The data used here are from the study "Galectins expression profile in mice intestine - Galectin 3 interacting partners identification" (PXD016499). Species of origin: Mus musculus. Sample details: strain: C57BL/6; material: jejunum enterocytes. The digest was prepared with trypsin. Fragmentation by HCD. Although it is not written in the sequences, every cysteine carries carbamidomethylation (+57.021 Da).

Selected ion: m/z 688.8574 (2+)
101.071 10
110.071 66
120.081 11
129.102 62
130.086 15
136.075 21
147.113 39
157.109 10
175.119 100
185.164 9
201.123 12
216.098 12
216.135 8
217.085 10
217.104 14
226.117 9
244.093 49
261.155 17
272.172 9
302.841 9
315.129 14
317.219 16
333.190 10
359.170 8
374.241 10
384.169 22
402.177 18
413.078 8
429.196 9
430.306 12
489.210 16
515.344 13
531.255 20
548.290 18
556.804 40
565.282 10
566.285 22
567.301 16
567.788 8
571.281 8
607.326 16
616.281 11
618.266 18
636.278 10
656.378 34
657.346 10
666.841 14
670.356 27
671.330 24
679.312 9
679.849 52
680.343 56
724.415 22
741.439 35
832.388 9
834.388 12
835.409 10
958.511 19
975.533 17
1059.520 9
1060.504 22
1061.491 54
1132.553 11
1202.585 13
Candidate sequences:
- YTHSFPEALRR [99%]
Molecular formula: C62H93N19O17
Calculated mass: 1375.6997 Da
Intensity explained: 45%
Backbone bonds with an ion: 7 of 10
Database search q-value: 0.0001
Observed mass: 1375.700 Da
Matched peaks:
110.071	H immonium
120.081	F immonium
136.075	Y immonium
157.109	y1-18
175.119	y1
384.169	b3-18
402.177	b3
489.210	b4
515.344	y4
548.290	y9-17^2+
556.804	y9^2+
607.326	y10^2+
618.266	b5-18
636.278	b5
679.849	prec-18^2+
680.343	prec-17^2+
724.415	y6-17
741.439	y6
958.511	y8-17
975.533	y8
1202.585	b10